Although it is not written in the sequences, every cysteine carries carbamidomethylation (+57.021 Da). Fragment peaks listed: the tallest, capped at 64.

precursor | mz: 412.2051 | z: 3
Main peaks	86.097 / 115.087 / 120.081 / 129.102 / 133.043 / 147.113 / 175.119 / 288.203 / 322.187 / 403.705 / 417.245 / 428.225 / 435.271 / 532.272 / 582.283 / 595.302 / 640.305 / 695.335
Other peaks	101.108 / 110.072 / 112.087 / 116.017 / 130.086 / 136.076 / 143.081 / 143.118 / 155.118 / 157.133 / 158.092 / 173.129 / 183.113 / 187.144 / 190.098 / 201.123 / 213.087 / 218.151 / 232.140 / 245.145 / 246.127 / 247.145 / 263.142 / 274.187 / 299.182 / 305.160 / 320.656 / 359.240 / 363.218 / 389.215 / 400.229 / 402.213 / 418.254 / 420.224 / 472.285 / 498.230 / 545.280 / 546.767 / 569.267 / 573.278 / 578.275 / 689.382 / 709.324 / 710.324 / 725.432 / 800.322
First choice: AAREPDCLFR
Chance of being right: 99%
Alternatives: none close
Chemical formula: C52H83N17O16S; Share of listed intensity explained: 52%; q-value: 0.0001; From protein: UbiE/COQ5 methyltransferase (Moth_1176, Q2RJ99); Location: 157-166; Protein's organism: Moorella thermoacetica; Neutral mass: 1233.593 Da; Residues the ladder does not order: none
Matched peaks:
175.119: y1
322.187: y2
435.271: y3
595.302: y4
710.324: y5
546.767: y8²⁺
582.283: y9²⁺
143.081: b2
299.182: b3
428.225: b4
263.142: b5²⁺
640.305: b6
320.656: b6²⁺
158.092: y1-NH3
305.160: y2-NH3
578.275: y4-NH3
573.278: y9-H2O²⁺
115.087: a2
400.229: a4
213.087: internal-PD
498.230: internal-REPD
86.097: L/I immonium
112.087: R-NH3 immonium
120.081: F immonium
133.043: C(cam) immonium

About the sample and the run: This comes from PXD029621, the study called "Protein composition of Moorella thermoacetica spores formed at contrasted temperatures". Source organism: Moorella thermoacetica ATCC 39073. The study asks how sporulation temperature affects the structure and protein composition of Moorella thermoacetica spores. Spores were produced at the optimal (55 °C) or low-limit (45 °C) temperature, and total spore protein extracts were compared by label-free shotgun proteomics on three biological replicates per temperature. Experimental condition: strain: ATCC 39073; material: spores; treatment: sporulation at 55 °C; medium: meat liver agar; extract: total spore protein extract. The digestion used trypsin. Measured on Exactive Plus (HCD).